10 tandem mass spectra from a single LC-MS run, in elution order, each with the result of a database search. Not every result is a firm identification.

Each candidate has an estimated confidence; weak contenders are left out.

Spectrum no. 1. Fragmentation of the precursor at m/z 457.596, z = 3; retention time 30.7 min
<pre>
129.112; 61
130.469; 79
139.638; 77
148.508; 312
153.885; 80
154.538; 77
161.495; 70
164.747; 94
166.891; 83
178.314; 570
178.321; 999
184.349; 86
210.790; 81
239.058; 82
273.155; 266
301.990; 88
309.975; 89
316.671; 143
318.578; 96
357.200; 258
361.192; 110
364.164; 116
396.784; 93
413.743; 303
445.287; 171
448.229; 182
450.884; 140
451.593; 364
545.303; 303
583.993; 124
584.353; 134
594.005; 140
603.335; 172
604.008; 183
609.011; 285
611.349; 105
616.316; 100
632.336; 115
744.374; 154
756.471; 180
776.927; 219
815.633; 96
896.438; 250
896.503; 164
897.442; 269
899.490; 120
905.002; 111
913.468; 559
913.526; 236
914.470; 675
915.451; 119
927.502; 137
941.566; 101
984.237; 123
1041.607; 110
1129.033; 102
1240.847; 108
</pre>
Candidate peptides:
- TRIGTPLSPTATR [outside chance]
Marked peaks:
  545.303 y5+
  273.155 y5++
  632.336 y6+
  316.671 y6++
  616.316 z6+
  927.502 z9+
  413.743 b8++
  445.287 c4+
  756.471 c7+
  1041.607 c10+
  451.593 prec-H2O+++
  129.112 imm. R

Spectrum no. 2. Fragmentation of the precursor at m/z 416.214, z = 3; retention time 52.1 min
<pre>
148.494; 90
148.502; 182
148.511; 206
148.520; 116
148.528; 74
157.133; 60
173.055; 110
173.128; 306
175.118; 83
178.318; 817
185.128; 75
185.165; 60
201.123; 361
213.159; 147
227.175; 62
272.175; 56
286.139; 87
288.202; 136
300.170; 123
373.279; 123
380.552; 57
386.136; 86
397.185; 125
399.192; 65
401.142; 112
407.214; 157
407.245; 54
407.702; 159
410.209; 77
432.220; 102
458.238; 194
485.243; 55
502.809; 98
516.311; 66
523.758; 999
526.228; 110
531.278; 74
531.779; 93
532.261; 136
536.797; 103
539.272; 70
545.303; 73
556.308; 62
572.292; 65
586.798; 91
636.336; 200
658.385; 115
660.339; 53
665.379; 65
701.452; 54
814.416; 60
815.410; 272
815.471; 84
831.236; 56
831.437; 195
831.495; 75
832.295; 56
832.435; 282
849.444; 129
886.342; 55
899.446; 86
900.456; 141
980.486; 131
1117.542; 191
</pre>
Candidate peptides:
- SLMSVTNVMHK [probable]
Chemical formula: C52H91N15O16S2 | Intensity explained: 34% | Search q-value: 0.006
Marked peaks:
  458.238 y8++
  523.758 y9++
  399.192 z3+
  899.446 z8+
  572.292 z10++
  201.123 b2+
  636.336 c6+
  849.444 c8+
  980.486 c9+
  1117.542 c10+
  900.456 z8+H+
  814.416 b8-H2O+
  173.128 a2+
  410.209 prec-H2O+++

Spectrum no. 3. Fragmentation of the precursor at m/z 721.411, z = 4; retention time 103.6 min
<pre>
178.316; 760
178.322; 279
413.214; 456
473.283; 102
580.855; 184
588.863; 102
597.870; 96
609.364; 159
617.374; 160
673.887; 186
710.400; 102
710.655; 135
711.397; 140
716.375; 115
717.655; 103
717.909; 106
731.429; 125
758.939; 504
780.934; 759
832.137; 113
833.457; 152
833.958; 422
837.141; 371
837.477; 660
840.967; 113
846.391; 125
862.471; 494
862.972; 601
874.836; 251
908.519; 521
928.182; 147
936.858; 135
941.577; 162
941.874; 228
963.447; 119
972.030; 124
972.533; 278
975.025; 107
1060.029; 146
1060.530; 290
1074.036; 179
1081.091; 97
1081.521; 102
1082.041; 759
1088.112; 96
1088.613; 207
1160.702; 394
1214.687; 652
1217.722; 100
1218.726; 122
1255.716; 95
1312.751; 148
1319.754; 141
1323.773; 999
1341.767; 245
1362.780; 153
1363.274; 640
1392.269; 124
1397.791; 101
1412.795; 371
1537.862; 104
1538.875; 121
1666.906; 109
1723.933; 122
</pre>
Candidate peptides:
- (ac)-TTLTVIRPRPEDVEGQPILRPLPSR [secure]
Chemical formula: C127H216N38O38 | Intensity explained: 60% | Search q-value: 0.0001
Marked peaks:
  588.863 y10++
  617.374 y11++
  1362.780 y12+
  731.429 y13++
  1319.754 y23++
  1160.702 z10+
  580.855 z10++
  1217.722 z11+
  609.364 z11++
  673.887 z12++
  780.934 z14++
  972.030 z17++
  837.141 z22+++
  874.836 z23+++
  908.519 z24+++
  711.397 b12++
  941.577 c8+
  597.870 c10++
  1323.773 c11+
  1537.862 c13+
  1666.906 c14+
  833.958 c14++
  1723.933 c15+
  862.471 c15++
  975.025 c17++
  1088.112 c19++
  1214.687 c21++
  1363.274 c24++
  1218.726 z11+H+
  837.477 z22+++ M+1
  862.972 c15++ M+1
  972.533 z17++ M+1
  1088.613 c19++ M+1
  1538.875 c13+ M+1

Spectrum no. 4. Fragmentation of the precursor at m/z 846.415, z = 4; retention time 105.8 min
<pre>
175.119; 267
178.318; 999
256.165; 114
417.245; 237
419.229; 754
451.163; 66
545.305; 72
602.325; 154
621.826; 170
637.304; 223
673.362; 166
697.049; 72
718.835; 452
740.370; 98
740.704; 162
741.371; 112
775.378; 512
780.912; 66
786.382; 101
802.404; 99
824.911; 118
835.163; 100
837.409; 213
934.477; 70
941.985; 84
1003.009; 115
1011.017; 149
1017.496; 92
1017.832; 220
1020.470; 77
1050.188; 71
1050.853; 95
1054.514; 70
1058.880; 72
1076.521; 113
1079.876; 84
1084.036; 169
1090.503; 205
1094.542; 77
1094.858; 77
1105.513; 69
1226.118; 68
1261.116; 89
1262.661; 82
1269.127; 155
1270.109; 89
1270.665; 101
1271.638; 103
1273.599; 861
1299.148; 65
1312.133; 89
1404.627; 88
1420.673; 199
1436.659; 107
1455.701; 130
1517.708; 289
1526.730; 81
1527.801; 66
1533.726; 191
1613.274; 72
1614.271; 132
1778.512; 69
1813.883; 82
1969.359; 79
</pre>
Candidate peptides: no confident match

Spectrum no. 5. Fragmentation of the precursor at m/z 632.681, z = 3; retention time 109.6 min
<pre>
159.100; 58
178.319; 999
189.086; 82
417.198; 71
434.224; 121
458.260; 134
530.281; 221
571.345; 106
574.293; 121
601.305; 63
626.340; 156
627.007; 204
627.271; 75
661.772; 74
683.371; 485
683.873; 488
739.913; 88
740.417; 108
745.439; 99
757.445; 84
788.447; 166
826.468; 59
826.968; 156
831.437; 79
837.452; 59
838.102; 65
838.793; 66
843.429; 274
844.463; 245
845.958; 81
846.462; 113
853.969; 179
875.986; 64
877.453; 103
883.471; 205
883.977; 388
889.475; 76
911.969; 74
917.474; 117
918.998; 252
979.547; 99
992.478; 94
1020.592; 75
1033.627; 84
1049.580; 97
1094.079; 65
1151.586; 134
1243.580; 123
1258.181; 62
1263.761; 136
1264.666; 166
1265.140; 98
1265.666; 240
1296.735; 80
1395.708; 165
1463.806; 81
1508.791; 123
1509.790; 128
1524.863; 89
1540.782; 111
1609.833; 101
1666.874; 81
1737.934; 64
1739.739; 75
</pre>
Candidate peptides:
- TSDLIPLC(cam)HPLMLTGVK at M+1 [probable]
Chemical formula: C84H143N21O24S2 | Intensity explained: 50%
Marked peaks:
  683.371 y12++
  739.913 y13++
  853.969 y15++
  745.439 z7+
  979.547 z9+
  788.447 z14++
  845.958 z15++
  889.475 z16++
  189.086 b2+
  417.198 b4+
  530.281 b5+
  740.417 b7+
  434.224 c4+
  757.445 c7+
  917.474 c8+
  1151.586 c10+
  1264.666 c11+
  1395.708 c12+
  1508.791 c13+
  1609.833 c14+
  1666.874 c15+
  883.471 c16++
  1463.806 z13+H+
  626.340 prec-H2O+++
  683.873 y12++ M+1
  846.462 z15++ M+1
  883.977 c16++ M+1
  1265.666 c11+ M+1
  1509.790 c13+ M+1

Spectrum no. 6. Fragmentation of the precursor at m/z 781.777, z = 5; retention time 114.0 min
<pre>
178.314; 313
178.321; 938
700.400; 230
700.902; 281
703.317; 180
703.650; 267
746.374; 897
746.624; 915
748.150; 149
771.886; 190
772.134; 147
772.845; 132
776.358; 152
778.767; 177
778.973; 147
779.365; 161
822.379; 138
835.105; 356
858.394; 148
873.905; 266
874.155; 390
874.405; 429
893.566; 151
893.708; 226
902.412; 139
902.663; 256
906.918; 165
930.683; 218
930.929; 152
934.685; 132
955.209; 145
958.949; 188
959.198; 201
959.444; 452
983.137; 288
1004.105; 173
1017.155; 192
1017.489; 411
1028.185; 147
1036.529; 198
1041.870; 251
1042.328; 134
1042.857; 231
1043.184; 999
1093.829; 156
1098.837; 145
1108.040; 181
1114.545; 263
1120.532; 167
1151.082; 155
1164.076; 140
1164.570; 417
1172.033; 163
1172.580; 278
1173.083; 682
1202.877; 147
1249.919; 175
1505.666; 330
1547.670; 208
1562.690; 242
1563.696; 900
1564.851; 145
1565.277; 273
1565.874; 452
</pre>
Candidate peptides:
- GLLEPTRLEAGC(cam)EQYDLHQDLQHPETFYM(ox)LER [uncertain]
Marked peaks:
  874.405 y6+
  1098.837 y26+++
  858.394 z6+
  959.444 z7+
  1114.545 c19++
  983.137 c25+++
  1249.919 c31+++

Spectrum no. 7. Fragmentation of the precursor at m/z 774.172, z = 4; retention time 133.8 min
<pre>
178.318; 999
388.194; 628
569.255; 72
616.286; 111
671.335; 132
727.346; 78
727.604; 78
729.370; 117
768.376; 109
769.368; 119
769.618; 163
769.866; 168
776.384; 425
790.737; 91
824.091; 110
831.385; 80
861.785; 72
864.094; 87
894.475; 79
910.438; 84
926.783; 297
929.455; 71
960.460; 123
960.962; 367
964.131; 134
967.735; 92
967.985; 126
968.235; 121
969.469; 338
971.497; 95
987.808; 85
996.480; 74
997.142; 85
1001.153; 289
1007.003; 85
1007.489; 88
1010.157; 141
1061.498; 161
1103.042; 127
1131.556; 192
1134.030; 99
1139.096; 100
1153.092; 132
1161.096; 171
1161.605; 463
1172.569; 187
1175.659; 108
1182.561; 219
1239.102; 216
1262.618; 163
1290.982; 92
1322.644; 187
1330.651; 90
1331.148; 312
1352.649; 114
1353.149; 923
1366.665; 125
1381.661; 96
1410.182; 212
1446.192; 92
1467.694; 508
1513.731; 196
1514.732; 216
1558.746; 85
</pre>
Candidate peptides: unassigned

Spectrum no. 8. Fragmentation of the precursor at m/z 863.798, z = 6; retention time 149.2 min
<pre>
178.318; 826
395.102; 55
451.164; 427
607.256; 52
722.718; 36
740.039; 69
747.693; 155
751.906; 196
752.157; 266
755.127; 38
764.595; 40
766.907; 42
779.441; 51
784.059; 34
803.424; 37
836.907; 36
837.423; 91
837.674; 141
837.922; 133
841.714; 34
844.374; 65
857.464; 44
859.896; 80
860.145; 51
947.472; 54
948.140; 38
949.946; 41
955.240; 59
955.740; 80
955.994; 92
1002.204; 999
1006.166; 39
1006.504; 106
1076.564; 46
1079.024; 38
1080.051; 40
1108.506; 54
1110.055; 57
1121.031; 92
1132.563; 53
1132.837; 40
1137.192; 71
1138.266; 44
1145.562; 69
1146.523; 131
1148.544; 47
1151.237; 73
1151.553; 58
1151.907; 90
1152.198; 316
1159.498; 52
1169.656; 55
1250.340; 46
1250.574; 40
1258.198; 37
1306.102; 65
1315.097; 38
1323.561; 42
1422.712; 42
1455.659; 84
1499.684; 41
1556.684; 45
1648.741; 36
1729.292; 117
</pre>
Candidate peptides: no confident match

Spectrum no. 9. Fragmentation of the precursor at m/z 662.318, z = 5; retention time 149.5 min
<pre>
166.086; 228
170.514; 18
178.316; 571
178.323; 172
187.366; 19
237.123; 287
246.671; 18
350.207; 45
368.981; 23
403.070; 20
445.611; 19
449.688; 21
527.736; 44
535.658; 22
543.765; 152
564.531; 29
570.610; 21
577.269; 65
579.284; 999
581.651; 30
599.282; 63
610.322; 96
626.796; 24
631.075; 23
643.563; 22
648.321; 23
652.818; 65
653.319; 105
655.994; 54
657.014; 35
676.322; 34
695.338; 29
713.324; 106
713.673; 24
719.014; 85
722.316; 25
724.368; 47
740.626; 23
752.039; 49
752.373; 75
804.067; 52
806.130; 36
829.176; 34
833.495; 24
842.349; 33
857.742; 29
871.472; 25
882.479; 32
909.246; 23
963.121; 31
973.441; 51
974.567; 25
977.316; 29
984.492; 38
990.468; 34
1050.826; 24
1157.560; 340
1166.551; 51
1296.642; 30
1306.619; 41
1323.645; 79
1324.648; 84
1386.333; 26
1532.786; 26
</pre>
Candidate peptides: no peptide assigned

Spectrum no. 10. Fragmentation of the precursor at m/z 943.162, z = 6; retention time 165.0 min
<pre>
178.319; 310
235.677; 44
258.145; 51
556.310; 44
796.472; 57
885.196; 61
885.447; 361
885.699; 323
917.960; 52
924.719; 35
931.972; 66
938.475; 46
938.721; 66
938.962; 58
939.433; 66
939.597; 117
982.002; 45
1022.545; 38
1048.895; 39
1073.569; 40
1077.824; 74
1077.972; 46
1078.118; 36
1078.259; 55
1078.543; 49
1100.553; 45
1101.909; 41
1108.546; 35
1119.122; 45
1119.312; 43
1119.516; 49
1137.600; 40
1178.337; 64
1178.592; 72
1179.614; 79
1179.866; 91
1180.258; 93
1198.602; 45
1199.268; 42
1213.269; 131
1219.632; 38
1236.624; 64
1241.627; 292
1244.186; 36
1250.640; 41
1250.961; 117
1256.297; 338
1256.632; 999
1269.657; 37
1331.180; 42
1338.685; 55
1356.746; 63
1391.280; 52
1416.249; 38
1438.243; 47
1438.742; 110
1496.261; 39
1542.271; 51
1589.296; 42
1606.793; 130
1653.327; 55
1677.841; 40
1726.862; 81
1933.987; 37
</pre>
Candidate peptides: unassigned

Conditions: The sample: organism: Homo sapiens; method: Orbitrap Fusion Lumos, trypsin digest, EThcD. Protease for the digest: trypsin. Peptides were fragmented with EThcD.